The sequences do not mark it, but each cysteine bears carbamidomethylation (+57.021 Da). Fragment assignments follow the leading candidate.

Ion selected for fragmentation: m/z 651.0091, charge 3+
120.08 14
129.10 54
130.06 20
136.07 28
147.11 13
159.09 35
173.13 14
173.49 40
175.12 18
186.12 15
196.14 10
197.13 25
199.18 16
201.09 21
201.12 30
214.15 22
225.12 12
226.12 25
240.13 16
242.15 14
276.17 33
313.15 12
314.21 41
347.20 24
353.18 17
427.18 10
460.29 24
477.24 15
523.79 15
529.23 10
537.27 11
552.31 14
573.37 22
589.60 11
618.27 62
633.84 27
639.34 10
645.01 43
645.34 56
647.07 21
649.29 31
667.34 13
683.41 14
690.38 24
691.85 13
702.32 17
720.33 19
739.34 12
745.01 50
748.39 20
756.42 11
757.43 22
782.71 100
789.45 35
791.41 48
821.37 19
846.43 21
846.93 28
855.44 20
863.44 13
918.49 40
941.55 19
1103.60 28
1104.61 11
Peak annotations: y1 +R at 175.12, y2 +T at 276.17, y3 +A at 347.20, y4 +L at 460.29, y5 +L at 573.37, y7 +SE at 789.45, y8 +E at 918.49, y9++ +K at 523.79, y10 +G at 1103.60, y10++ at 552.31, y11++ +Y at 633.84, y12++ +L at 690.38, y14++ +SD at 791.41, y15++ +Q at 855.44, b2 +QL at 242.15, y15-H2O++ at 846.43, y15-NH3++ at 846.93, b2-NH3 at 225.12, b3-NH3 at 353.18, b6-H2O at 667.34, a2 at 214.15, precursor-H2O+++ at 645.01, precursor-NH3+++ at 645.34, int GK at 186.12, Imm-Y at 136.07
Peptide matches:
#1 QLQSDLYGKESELLATR [99%]
Modifications: none; Mass error: -0.2 ppm; Protein: Early endosome antigen 1 (Eea1, Q8BL66); Protein positions: 1030-1046

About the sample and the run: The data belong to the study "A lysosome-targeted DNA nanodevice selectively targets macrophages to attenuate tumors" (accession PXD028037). Species: Mus musculus. Protease used: trypsin. The mass spectrometer used was Orbitrap Fusion Lumos, with HCD as the fragmentation method.